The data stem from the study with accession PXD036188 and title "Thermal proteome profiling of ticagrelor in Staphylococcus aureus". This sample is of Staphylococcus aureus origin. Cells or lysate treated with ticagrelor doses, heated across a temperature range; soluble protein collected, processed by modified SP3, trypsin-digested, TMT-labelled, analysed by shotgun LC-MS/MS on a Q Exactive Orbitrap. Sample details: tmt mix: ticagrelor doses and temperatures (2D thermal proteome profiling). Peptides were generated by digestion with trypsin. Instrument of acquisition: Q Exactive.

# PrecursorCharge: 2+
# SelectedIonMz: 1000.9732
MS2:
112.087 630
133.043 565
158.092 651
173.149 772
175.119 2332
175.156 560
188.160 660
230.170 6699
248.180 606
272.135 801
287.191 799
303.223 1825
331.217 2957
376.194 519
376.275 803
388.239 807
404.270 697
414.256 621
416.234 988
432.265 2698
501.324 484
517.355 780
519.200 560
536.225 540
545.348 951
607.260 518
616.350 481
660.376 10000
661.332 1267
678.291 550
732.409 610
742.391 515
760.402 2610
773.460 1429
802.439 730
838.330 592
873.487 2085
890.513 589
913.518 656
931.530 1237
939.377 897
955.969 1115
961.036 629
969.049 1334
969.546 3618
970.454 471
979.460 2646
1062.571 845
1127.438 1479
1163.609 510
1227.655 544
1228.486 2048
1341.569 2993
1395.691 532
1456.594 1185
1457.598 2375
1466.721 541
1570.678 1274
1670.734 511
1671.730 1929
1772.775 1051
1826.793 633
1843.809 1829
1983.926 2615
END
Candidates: {"[+229.1629]-TTLDITGMTC[+57.0215]AAC[+57.0215]SNR": "99%"}
Modified residues: a TMT 6/10/11-plex tag on the N-terminus, carbamidomethylation on C10 and carbamidomethylation on C13 | Molecular formula: C76[13C]4H138N23[15N]O29S3 | Calculated monoisotopic mass: 1999.9328 Da | Precursor error: -0.5 ppm | Bond coverage: 14 of 15 | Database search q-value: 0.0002 | Protein match: Copper-exporting P-type ATPase (copA, Q99R80) | Precursor neutral mass: 1999.932 Da | Residues whose order the peaks leave open: S14-N15
Fragment annotation: imm. R-17 (112.087), imm. C(cam) (133.043), y1-17 (158.092), y1 (175.119), whole tag (230.170), y2-17 (272.135), a1 (303.223), b1 (331.217), y3 (376.194), a2 (404.270), b2-18 (414.256), b2 (432.265), a3 (517.355), y4-17 (519.200), y4 (536.225), b3 (545.348), y5 (607.260), b4 (660.376), y6 (678.291), b5 (773.460), y7 (838.330), b7-18 (913.518), b7 (931.530), y8 (939.377), b8 (1062.571), y10 (1127.438), b9 (1163.609), y11 (1228.486), y12 (1341.569), y13 (1456.594), y15 (1670.734)